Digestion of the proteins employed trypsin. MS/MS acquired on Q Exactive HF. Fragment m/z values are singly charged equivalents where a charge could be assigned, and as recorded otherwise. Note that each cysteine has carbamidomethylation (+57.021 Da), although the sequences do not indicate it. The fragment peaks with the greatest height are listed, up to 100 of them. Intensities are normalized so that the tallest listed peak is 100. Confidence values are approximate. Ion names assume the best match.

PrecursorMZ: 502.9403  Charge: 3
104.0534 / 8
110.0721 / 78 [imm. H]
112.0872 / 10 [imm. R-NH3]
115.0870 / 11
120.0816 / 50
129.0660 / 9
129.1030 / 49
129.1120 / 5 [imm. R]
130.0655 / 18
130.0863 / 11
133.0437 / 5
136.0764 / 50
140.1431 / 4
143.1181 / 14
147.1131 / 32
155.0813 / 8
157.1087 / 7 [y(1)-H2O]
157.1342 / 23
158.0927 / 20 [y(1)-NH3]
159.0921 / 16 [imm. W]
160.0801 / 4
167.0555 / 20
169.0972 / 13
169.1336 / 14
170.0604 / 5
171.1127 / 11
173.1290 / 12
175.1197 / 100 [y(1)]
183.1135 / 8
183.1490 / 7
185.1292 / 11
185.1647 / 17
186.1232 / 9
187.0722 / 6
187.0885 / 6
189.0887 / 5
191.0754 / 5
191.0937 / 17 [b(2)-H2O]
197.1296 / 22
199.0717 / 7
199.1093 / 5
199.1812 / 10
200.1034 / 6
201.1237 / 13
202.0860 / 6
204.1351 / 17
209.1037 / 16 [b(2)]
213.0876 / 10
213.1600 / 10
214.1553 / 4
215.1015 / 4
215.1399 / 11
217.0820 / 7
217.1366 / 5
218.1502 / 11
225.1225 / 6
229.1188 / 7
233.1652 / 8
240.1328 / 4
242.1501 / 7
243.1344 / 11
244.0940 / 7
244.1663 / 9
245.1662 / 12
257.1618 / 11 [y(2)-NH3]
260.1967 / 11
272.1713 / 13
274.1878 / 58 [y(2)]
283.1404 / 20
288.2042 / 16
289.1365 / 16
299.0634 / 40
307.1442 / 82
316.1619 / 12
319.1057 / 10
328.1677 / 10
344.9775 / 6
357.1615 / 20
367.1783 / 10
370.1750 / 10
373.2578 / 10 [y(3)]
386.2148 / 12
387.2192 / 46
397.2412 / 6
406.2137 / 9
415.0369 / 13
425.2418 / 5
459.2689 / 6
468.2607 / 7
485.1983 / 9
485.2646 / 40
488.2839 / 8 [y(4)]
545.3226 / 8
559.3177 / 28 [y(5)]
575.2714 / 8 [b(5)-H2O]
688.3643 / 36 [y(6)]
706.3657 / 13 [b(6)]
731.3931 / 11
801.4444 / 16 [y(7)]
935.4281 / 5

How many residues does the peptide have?
Residues: 13.

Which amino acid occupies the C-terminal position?
Arginine, R.

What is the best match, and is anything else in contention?
HAPWTLIEADVVR
Reliability: very strong
Next best: none found

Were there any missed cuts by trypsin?
No.

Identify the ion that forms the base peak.
Identity of m/z 175.1197: y(1) - the last residue (R), charge 1+.

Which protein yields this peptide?
Cysteine protease YraA (yraA1, A0ABY3YVX8), residues 107 to 119.

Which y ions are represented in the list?
y1, y2, y3, y4, y5, y6 and y7.